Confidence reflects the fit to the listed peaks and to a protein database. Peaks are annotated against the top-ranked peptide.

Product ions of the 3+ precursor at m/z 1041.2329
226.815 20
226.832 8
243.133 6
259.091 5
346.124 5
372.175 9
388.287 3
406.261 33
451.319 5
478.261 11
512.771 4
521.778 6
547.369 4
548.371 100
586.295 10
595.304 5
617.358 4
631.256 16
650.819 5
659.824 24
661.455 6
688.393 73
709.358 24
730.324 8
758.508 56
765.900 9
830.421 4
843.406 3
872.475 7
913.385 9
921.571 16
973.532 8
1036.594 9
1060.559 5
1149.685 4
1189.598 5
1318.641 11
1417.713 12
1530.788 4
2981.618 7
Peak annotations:
int(LE) 243.13
int(EE) 259.09
int(SEE) 346.12
int(LEE) 372.18
b1 406.26
y1 451.32
y2 548.37
b4 617.36
int(PSTSEE) 631.26
y3 661.46
b5 688.39
y4 758.51
b7 872.48
y5 921.57
b8 973.53
y6 1036.59
b9 1060.56
y7 1149.69
b10 1189.60
b11 1318.64
b12 1417.71
b13 1530.79
Interpretation: (tmtpro)-TPGGAPSTSEEVLEELALDYPLPK(tmtpro)
Confidence in the match: 99%
Modifications: a TMTpro tag on the N-terminus and a TMTpro tag on K24
Calculated mass: 3120.6728 Da
Share of listed intensity explained: 71%
Bond coverage: 17 of 23
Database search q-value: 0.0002

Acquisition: Protein cleavage by trypsin. Run on Orbitrap Fusion Lumos.